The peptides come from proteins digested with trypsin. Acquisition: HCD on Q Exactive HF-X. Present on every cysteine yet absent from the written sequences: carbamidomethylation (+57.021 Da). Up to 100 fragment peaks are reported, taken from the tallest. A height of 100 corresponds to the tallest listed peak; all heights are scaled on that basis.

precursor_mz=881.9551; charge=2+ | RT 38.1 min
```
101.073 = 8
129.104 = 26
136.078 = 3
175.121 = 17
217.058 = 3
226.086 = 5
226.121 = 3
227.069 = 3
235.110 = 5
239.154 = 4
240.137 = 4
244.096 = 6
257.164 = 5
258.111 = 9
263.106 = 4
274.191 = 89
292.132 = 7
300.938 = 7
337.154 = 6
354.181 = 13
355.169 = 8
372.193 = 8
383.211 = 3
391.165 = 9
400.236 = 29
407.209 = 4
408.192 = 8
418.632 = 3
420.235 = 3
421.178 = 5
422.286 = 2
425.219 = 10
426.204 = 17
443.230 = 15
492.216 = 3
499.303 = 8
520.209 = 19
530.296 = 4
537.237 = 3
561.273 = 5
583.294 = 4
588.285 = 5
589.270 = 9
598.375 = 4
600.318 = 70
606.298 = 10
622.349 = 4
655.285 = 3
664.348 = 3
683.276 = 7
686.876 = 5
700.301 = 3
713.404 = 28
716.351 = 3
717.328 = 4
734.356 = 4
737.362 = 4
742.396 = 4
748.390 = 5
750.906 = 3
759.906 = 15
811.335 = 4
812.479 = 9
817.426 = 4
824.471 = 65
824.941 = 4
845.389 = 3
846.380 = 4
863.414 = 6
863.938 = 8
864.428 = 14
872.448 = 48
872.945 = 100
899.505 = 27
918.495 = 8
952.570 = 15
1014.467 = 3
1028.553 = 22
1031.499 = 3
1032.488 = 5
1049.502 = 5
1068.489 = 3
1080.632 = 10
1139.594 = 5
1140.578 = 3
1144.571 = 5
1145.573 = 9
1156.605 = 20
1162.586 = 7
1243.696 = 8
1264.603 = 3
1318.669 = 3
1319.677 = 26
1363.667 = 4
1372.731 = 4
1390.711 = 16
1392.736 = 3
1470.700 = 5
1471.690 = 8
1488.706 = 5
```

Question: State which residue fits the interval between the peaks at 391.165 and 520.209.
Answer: The two peaks differ by 129.044; this matches glutamate (E), residue mass 129.043.

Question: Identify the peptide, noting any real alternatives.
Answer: DFQEYQKPEVVPQR
Reliability: high
Alternative assignments: n/a

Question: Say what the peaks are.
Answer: y1+ +R 175.121, y3+ +PQ 400.236, y4+ +V 499.303, y5+ +V 598.375, y7+ +PE 824.471, y8+ +K 952.570, y9+ +Q 1080.632, y10+ +Y 1243.696, y10++ 622.349, y11+ +E 1372.731, y11++ 686.876, y12++ +Q 750.906, b2+ +DF 263.106, b3+ +Q 391.165, b4+ +E 520.209, b5+ +Y 683.276, b6+ +Q 811.335, b10+ 1264.603, b11+ +V 1363.667, y3-NH3+ 383.211, y12-NH3++ 742.396, a2+ 235.110, a4+ 492.216, prec-H2O++ 872.945, int(QEY) 421.178, immonium Q 101.073, immonium Y 136.078
Further peaks fit a co-eluting peptide: QDKAYQESVLPNDVR [z=2] - b2+ 244.096, y2+ 274.191, b3+ 372.193, b4+ 443.230, y5+ 600.318, b5+ 606.298, y6+ 713.404, b6+ 734.356, y8+ 899.505, y9+ 1028.553, b9+ 1049.502, y10+ 1156.605, b10+ 1162.586, y11+ 1319.677, y12+ 1390.711, b13+ 1488.706